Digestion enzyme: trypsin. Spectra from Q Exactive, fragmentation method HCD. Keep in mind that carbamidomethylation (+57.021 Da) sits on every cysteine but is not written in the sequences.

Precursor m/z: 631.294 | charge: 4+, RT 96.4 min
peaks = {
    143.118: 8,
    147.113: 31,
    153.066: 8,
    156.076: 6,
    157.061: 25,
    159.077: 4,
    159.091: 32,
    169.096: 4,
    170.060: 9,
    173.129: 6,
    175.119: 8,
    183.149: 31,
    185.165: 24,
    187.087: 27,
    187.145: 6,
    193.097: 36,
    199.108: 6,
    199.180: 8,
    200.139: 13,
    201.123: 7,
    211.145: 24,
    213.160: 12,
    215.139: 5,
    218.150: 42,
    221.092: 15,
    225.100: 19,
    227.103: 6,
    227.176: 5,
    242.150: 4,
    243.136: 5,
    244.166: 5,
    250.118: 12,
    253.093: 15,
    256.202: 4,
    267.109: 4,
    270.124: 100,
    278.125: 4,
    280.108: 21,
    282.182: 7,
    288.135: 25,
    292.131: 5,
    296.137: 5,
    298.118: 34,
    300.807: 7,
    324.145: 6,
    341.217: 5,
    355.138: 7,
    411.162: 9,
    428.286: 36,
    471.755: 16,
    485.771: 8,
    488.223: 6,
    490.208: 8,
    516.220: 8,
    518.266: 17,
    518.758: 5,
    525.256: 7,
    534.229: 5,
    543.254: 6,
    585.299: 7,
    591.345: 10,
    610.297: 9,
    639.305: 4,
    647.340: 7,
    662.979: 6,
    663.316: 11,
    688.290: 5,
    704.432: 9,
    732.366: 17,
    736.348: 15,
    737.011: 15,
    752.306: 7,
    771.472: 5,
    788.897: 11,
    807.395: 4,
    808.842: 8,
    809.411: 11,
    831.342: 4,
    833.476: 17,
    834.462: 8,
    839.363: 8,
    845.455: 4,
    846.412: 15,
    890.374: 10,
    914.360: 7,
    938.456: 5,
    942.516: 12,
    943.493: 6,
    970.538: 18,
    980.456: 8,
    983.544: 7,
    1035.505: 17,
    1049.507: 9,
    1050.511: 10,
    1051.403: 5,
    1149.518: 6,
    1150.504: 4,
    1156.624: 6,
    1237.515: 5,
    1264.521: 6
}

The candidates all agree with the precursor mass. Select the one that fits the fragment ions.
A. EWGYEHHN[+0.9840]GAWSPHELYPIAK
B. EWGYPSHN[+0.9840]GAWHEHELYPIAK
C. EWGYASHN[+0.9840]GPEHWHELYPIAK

C: EWGYASHN[+0.9840]GPEHWHELYPIAK.

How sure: 98%
Fragment assignments:
218.15	y2
428.29	y4
298.12	b2-H2O
159.09	imm. W
147.11	y1
288.14	a2
970.54	y8
833.48	y7
846.41	y14^2
736.35	y19^3
200.14	y2-H2O
788.90	y13^2
591.35	y5
610.30	y15^3
411.16	ASHN[+0.9840] internal
704.43	y6
485.77	y8^2
282.18	PIA internal
355.14	b3-H2O
201.12	y2-NH3
647.34	y10^2
543.25	HELY internal
1156.62	y9
292.13	GYA internal
296.14	ASH internal
278.13	ASH-H2O internal
639.31	y16^3
831.34	b7